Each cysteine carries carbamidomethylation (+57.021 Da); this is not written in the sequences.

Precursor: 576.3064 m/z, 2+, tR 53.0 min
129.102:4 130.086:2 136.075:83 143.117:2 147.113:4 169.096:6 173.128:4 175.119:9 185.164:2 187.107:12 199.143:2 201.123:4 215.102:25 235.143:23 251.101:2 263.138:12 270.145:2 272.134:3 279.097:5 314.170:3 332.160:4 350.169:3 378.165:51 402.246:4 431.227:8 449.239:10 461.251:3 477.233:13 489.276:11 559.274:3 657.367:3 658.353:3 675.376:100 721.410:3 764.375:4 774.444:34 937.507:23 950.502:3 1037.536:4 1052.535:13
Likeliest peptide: VDYVVSSINR (0.99)
Chemical formula: C50H82N14O17 | Mass error: +0.0 ppm | Backbone bonds with an ion: 7 of 9 | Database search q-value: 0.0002 | Protein: Ribonuclease (AXG93_1027s1120, A0A176W327) | Protein positions: 76-85 | Organism: Marchantia polymorpha
Matched peaks: Imm-Y = 136.075; internal SI-CO = 173.128; y1 = 175.119; a2 = 187.107; internal VV = 199.143; internal SI = 201.123; b2 = 215.102; internal YV-CO = 235.143; internal DY-CO = 251.101; internal YV = 263.138; y2-NH3 = 272.134; internal DY = 279.097; a3 = 350.169; b3 = 378.165; y3 = 402.246; a4 = 449.239; b4 = 477.233; y4 = 489.276; y6-H2O = 657.367; y6-NH3 = 658.353; y6 = 675.376; y7 = 774.444; y8 = 937.507; y9 = 1052.535

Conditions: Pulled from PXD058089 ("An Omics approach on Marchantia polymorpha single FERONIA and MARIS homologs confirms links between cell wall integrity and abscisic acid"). The origin of the sample is Marchantia polymorpha. Recorded for this sample: run type: fraction series; material: thallus with rhizoids; pooled conditions: Tak-1, Tak-2, Mpfer-1, Mpmri-1; extract: strong cation exchange fractionation; fraction: SCX fraction 5. Proteins were cut into peptides with trypsin. Acquired on Q Exactive Plus with HCD.